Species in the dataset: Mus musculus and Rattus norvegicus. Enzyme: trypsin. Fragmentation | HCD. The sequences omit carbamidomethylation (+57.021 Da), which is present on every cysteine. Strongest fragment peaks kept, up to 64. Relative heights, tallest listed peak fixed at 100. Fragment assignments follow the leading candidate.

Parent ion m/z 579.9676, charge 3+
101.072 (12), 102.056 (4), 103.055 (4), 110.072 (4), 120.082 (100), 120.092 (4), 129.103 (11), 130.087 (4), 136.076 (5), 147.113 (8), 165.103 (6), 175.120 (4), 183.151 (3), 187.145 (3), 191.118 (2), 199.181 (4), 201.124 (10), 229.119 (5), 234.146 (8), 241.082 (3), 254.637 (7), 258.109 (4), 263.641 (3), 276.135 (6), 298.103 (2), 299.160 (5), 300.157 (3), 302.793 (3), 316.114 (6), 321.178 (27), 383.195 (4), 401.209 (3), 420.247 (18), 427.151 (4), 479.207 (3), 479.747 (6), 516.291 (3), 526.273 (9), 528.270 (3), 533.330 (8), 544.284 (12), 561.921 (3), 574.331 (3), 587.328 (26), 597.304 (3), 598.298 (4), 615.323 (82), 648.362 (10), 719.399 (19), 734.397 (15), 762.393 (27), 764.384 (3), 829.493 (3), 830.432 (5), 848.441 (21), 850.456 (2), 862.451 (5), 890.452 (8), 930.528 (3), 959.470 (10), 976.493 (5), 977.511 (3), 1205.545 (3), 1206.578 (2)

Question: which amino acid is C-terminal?
Lysine [K].

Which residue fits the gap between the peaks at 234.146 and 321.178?
gap=87.032; residue=serine (S); residue mass=87.032

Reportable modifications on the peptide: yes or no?
None.

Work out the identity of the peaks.
y_1 +K 147.113
y_2 +S 234.146
y_3 +S 321.178
y_4 +V 420.247
y_5 +I 533.330
y_6 +D 648.362
y_7 +A 719.399
y_8 +E 848.441
y_9 +Q 976.493
b_5 544.284
b_6 +A 615.323
b_7 +F 762.393
b_8 +Q 890.452
y_1-18 129.103
y_1-17 130.087
y_8-18 830.432
y_9-17 959.470
y_9-18^2 479.747
b_5-18 526.273
b_5-18^2 263.641
b_6-17 598.298
b_6-18^2 299.160
a_5 516.291
a_6 587.328
a_7 734.397
a_8 862.451
internal-DI-28 201.124
internal-DI 229.119
internal-QE 258.109
internal-FQ 276.135
internal-EAD-18 298.103
internal-ADI 300.157
internal-EAD 316.114
imm Q 101.072
imm E 102.056
imm F 120.082

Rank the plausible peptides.
RVNSSAFQEADIVSSK, probability 0.99

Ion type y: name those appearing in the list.
y1, y2, y3, y4, y5, y6, y7, y8 and y9.

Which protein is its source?
MKIAA1400 protein (Pcdh10, Q80TE2, Mus musculus), residues 952 to 967 (other genes whose proteins hold it: 1).

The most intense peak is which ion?
You are looking at imm F at m/z 120.082, which corresponds to the immonium ion of phenylalanine.

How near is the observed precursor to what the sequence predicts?
+6.7 ppm, based on a calculated m/z of 579.9637.